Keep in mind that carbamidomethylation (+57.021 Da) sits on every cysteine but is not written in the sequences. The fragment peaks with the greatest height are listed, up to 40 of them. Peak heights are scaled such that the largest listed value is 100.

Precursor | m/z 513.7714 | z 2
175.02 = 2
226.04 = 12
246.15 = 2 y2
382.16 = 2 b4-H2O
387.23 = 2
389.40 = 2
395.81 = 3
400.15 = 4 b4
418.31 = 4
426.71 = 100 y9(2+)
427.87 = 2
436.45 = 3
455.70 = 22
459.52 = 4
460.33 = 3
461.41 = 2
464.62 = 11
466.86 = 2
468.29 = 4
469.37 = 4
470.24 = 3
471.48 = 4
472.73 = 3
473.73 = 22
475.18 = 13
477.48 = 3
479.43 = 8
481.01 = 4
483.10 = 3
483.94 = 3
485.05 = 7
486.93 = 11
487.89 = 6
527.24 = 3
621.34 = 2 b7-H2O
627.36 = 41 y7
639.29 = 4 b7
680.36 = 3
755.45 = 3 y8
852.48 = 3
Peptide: SSPQPAAAAAR
Confidence: 99%
Runners-up: none
PTMs: none; Theoretical neutral mass: 1025.5254 Da; Precursor error: +2.8 ppm; Backbone bonds with an ion: 5 of 10; Protein match: RIKEN cDNA B630019K06 gene (B630019K06Rik, Q7TNS5); Residues: 41-51; Protein's organism: Mus musculus

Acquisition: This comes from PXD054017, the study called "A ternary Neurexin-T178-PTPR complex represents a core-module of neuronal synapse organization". Species in the dataset: Mus musculus and Rattus norvegicus. Digestion protease: trypsin. The fragments were produced by CID. The fragment scans are low resolution (about ±0.5 m/z).